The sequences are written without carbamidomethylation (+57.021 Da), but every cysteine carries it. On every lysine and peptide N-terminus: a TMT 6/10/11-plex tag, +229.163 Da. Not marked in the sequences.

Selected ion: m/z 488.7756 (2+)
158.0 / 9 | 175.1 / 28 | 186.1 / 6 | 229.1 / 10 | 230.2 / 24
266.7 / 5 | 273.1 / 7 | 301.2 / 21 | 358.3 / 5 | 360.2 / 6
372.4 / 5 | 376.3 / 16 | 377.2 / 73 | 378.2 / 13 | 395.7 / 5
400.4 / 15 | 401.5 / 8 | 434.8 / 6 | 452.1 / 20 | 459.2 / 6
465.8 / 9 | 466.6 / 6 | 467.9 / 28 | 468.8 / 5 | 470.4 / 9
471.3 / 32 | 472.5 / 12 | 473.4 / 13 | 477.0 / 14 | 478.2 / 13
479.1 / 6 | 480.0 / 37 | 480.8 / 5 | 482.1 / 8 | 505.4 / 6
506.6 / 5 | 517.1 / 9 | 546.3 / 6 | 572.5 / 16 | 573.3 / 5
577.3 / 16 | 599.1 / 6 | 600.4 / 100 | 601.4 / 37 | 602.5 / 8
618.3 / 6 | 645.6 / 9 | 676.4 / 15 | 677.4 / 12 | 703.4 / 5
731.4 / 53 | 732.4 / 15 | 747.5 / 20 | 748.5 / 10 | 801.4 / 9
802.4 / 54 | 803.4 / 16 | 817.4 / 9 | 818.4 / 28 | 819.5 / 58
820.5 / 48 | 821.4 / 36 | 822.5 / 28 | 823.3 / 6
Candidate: AVAEMAR
Confidence in the match: 99%
Close rivals: -
Theoretical neutral mass: 975.5374 Da
Protein's organism: Homo sapiens
Precursor neutral mass: 975.537 Da
Fragment annotation: 175.1 -> y1, 377.2 -> y3, 577.3 -> y5, 676.4 -> y6, 301.2 -> b1, 400.4 -> b2, 471.3 -> b3, 600.4 -> b4, 731.4 -> b5, 802.4 -> b6, 360.2 -> y3-NH3, 273.1 -> a1, 372.4 -> a2, 703.4 -> a5, 480.0 -> precursor-H2O^2+, 378.2 -> y3 isotope, 472.5 -> b3 isotope, 601.4 -> b4 isotope, 732.4 -> b5 isotope, 803.4 -> b6 isotope

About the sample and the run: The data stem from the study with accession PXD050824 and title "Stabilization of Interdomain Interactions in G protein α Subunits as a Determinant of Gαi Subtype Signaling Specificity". The sample comes from Homo sapiens. For digestion, trypsin was used. Precursors were fragmented using CID; instrument: Orbitrap Fusion. Fragment masses are of low resolution, good to about 0.5 m/z.